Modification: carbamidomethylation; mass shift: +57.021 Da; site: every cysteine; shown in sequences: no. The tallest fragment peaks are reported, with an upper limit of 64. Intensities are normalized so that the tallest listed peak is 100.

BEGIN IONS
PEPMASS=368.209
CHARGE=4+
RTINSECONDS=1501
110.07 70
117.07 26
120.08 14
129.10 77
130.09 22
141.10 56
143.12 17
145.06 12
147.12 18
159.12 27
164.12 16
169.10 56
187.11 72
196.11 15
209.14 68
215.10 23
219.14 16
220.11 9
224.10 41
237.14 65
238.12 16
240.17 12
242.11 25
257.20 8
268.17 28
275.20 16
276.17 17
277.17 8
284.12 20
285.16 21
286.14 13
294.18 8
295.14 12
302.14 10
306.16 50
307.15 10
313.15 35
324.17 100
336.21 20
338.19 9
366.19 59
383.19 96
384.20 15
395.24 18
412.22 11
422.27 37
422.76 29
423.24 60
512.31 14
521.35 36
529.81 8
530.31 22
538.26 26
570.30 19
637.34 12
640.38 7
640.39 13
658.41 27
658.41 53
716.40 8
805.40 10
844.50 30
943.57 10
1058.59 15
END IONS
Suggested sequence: GSPAVDVSVHVFKK (99%)
Calculated mass: 1468.8038 Da | Bond coverage: 10 of 13 | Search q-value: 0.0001 | Stretches of unproven order: G1-S2, S8-V9
Fragment matches: 110.07 Imm-H | 120.08 Imm-F | 129.10 y1-H2O | 130.09 y1-NH3 | 145.06 b2 | 224.10 b3-H2O | 242.11 b3 | 257.20 y2-H2O | 268.17 int(PAV) | 275.20 y2 | 284.12 int(DVS-H2O) | 285.16 a4 | 286.14 int(AVD) | 295.14 b4-H2O | 302.14 int(DVS) | 313.15 b4 | 383.19 int(PAVD) | 384.20 int(HVF) | 412.22 b5 | 422.27 y3 | 422.76 y7++ | 521.35 y4 | 529.81 y9++ | 658.41 y5 | 844.50 y7 | 943.57 y8 | 1058.59 y9

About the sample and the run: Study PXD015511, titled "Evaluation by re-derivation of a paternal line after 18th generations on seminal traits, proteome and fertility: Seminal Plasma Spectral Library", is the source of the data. Sample from Oryctolagus cuniculus. Conditions of this sample: strain: paternal line R; material: seminal plasma; extract: 1D SDS-PAGE gel slices, in-gel trypsin digest. Digested with trypsin. Instrument | TripleTOF 5600.